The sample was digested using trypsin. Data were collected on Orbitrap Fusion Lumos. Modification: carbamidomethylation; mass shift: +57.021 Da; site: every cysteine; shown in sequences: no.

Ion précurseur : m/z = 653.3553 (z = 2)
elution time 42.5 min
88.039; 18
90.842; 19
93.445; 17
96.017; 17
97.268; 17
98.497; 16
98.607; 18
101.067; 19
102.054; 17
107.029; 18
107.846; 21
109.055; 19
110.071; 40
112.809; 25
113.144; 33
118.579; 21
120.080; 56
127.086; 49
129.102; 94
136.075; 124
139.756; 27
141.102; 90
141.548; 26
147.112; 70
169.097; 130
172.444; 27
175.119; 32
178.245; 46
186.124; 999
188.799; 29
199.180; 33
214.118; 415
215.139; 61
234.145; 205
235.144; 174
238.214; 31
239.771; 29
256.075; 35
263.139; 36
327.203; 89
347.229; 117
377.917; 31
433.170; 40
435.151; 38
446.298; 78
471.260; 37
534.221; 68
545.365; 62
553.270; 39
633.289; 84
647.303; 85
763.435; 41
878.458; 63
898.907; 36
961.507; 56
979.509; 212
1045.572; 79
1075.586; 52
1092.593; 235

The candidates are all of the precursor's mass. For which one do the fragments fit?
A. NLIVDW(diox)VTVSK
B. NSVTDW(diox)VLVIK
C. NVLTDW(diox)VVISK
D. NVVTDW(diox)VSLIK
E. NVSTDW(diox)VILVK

Option C.

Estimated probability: 90%
Fragment annotation:
* 147.112 = y1
* 234.145 = y2
* 347.229 = y3
* 446.298 = y4
* 545.365 = y5
* 763.435 = y6
* 878.458 = y7
* 979.509 = y8
* 1092.593 = y9
* 214.118 = b2
* 327.203 = b3
* 129.102 = y1-H2O
* 961.507 = y8-H2O
* 186.124 = a2
* 215.139 = internal LT
* 433.170 = internal DW(diox)V
* 435.151 = internal TDW(diox)
* 534.221 = internal TDW(diox)V
* 88.039 = immonium D